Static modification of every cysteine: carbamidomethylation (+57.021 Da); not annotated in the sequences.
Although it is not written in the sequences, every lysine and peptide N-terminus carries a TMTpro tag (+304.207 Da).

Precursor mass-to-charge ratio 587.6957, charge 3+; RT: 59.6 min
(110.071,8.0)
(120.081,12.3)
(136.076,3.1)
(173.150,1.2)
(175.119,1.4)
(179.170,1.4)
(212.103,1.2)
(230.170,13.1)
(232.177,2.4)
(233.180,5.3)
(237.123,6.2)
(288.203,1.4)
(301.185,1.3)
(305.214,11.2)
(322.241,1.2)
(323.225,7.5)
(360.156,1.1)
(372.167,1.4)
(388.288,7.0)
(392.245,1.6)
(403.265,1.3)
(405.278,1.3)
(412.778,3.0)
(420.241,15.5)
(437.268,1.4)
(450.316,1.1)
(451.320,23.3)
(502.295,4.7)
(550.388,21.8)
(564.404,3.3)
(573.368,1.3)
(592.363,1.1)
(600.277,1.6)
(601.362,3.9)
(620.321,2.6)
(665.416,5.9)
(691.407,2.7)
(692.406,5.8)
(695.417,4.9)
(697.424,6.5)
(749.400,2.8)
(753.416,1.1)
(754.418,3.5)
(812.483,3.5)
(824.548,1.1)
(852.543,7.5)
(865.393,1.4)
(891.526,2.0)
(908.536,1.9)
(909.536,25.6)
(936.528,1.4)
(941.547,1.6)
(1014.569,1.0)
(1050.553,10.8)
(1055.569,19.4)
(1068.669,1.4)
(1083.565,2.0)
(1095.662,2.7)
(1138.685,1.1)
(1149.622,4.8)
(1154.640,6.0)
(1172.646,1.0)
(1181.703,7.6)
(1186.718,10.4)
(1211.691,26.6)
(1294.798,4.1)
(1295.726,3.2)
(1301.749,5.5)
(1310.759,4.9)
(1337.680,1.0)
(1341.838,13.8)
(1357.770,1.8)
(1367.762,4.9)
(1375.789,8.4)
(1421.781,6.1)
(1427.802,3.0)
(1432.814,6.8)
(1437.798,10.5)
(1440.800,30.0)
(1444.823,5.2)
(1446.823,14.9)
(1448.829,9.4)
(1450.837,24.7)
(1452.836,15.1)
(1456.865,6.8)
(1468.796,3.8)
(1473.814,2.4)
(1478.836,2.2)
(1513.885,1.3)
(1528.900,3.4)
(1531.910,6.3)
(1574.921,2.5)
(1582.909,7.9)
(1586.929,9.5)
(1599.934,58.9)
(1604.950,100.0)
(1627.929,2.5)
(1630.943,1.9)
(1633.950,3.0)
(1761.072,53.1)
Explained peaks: 451.320: y1 | 550.388: y2 | 665.416: y3 | 812.483: y4 | 909.536: y5 | 1341.838: y6 | 420.241: b1 | 852.543: b2 | 1211.691: b5 | 1310.759: b6 | 891.526: y5-18 | 392.245: a1 | 824.548: a2 | 1761.072: p | 360.156: PFD internal | 120.081: imm F | 305.214: tag ion
Hits: {"DKPFDVK": "almost certain, 99%"}
Modified residues: only the fixed ones
Explained intensity: 29%
Cleavages seen: 6 of 6
Order not fixed by the main ion series: none

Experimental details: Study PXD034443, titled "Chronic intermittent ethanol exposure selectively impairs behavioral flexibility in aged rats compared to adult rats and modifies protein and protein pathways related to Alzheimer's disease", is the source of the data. Source organism: Rattus norvegicus. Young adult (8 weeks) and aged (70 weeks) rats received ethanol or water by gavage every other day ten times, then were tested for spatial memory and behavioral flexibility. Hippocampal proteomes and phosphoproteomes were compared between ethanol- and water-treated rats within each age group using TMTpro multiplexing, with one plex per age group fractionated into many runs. Sample conditions: material: hippocampus; time: young adult (8 weeks old at start); tmt mix: ethanol gavage and water gavage rats; fraction: 7. Proteins were digested with trypsin. These spectra were measured on Q Exactive HF.